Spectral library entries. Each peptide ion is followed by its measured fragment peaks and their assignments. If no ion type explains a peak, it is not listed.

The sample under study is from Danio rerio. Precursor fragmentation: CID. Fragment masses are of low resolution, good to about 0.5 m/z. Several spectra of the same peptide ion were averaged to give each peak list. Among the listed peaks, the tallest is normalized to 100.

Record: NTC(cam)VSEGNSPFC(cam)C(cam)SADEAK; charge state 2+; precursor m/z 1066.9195
#1 462.4 12 <y4>
#2 475.2 12 <b4>
#3 533.4 11 <y5>
#4 620.4 14 <y6>
#5 674.2 16 <b6-NH3>
#6 763.4 12 <y7-NH3>
#7 780.4 15 <y7>
#8 844.4 12 <b8-H2O>
#9 862.4 16 <b8>
#10 931.4 15 <b9-H2O>
#11 932.4 19 <b9-NH3>
#12 933.4 13 <b9-NH3 iso1>
#13 940.4 29 <y8>
#14 941.4 15 <y8 iso1>
#15 949.4 27 <b9>
#16 950.4 18 <b9 iso1>
#17 959.4 20 <y17 2+>
#18 1058.4 62 <prec-H2O 2+>
#19 1175.6 11 <b11-H2O>
#20 1184.6 100 <y10>
#21 1185.6 61 <y10 iso1>
#22 1271.6 57 <y11>
#23 1272.6 33 <y11 iso1>
#24 1385.6 15 <y12>
#25 1386.6 13 <y12 iso1>
#26 1425.6 13 <y13-NH3>
#27 1442.6 51 <y13>
#28 1443.6 33 <y13 iso1>
#29 1571.6 13 <y14>
#30 1572.6 12 <y14 iso1>
#31 1658.6 29 <y15>
#32 1786.8 12 <b16>
Assignment confidence: 99%

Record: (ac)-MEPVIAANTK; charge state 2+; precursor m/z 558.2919
#1 174.0 8 <b1>
#2 303.0 9 <b2>
#3 362.0 14 <y3>
#4 407.2 86 <y8 2+>
#5 433.4 65 <y4>
#6 462.8 9 <y9-H2O 2+>
#7 471.8 47 <y9 2+>
#8 504.4 40 <y5>
#9 549.4 100 <prec-H2O 2+>
#10 612.2 30 <b5>
#11 617.4 27 <y6>
#12 683.4 37 <b6>
#13 754.4 23 <b7>
#14 813.6 46 <y8>
Assignment confidence: 99%

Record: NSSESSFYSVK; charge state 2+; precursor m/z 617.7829
#1 202.0 26 <b2>
#2 333.4 20 <y3>
#3 400.2 18 <b4-H2O>
#4 496.4 19 <y4>
#5 505.2 14 <b5>
#6 608.8 100 <prec-H2O 2+>
#7 643.4 19 <y5>
#8 730.4 19 <y6>
#9 817.6 39 <y7>
#10 818.6 23 <y7 iso1>
#11 946.6 41 <y8>
#12 947.6 16 <y8 iso1>
#13 1033.6 55 <y9>
#14 1034.6 24 <y9 iso1>
Assignment confidence: 99%

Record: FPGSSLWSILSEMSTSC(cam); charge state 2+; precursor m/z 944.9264
#1 454.2 39 <y4>
#2 585.2 37 <y5>
#3 589.4 19 <b6>
#4 775.4 22 <b7>
#5 801.4 51 <y7>
#6 914.4 52 <y8>
#7 915.4 31 <y8 iso1>
#8 936.4 100 <prec-H2O 2+>
#9 975.4 27 <b9>
#10 1027.4 16 <y9>
#11 1088.6 53 <b10>
#12 1089.6 42 <b10 iso1>
#13 1114.6 23 <y10>
#14 1304.6 28 <b12>
#15 1435.6 40 <b13>
#16 1436.4 38 <b13 iso1>
#17 1522.8 23 <b14>
#18 1523.8 18 <b14 iso1>
#19 1623.8 26 <b15>
#20 1624.8 31 <b15 iso1>
#21 1710.8 19 <b16>
#22 1711.8 21 <b16 iso1>
Assignment confidence: 99%

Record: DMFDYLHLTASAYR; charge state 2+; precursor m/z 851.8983
#1 491.2 10 <b4-H2O>
#2 496.2 22 <y4>
#3 567.4 40 <y5>
#4 668.4 88 <y6>
#5 669.4 28 <y6 iso1>
#6 781.4 100 <y7>
#7 782.4 22 <y7 iso1>
#8 794.6 19 <y13 2+>
#9 843.0 43 <prec-H2O 2+>
#10 918.6 72 <y8>
#11 919.6 34 <y8 iso1>
#12 922.4 27 <b7>
#13 1031.6 26 <y9>
#14 1035.6 37 <b8>
#15 1036.6 17 <b8 iso1>
#16 1118.6 13 <b9-H2O>
#17 1136.6 11 <b9>
#18 1194.8 17 <y10>
Assignment confidence: 99%